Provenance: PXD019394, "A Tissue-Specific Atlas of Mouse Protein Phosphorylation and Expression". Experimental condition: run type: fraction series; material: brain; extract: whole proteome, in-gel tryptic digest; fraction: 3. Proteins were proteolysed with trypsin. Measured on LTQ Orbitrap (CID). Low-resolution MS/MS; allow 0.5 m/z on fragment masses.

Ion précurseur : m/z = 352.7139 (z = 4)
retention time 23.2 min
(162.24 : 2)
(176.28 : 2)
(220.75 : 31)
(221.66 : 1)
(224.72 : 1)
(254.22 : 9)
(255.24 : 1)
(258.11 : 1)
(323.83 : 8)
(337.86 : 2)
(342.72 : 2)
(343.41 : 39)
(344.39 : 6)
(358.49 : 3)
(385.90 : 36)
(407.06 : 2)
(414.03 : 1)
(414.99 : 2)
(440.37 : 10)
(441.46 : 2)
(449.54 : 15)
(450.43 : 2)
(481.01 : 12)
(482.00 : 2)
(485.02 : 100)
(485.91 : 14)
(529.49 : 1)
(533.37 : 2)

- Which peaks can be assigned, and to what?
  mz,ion
220.75,y(4)^2
254.22,b(2)
323.83,b(9)^3
343.41,y(3)
385.90,y(11)^3
440.37,y(4)
441.46,y(4) 13C
449.54,b(8)^2
481.01,y(9)^2
485.02,b(9)^2
533.37,b(10)^2

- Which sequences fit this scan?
  RPPPPRPVAPPAR, 99%